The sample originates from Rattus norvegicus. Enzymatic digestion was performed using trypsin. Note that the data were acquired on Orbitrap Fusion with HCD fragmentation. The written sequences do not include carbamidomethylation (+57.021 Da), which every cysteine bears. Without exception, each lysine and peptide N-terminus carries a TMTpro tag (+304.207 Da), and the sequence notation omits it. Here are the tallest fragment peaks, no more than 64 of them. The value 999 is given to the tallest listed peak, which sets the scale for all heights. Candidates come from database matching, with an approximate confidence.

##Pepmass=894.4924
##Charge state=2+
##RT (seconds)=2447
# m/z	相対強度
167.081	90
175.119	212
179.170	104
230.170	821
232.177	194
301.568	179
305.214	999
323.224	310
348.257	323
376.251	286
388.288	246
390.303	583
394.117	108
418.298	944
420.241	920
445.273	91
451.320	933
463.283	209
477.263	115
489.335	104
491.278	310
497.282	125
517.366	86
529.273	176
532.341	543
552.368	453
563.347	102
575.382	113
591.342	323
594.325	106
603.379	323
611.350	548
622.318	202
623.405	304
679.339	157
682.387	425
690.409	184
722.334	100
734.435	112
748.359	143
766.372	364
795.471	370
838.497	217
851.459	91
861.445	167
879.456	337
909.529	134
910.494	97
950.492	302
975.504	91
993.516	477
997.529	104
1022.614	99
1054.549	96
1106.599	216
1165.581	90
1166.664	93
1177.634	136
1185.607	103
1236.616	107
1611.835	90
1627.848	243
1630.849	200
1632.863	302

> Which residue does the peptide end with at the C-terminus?
K (lysine).

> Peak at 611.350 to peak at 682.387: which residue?
A difference of 71.037 is observed; it matches alanine (A), residue mass 71.037.

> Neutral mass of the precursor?
Neutral mass = 2 × (m/z − 1.00728) = 1786.970 Da.

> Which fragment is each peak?
305.214 (cleaved tag), 390.303 (a1), 418.298 (b1), 451.320 (y1), 532.341 (b2), 575.382 (a3), 594.325 (y2-NH3), 603.379 (b3), 611.350 (y2), 682.387 (y3), 690.409 (b4), 795.471 (y4), 910.494 (y5), 975.504 (b7-H2O), 993.516 (b7), 997.529 (y6), 1106.599 (b8), 1177.634 (b9), 1185.607 (y8)

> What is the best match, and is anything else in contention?
INASTSDLACK, probability 99%

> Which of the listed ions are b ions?
b1, b2, b3, b4, b7, b8 and b9.

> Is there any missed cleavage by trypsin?
No missed sites.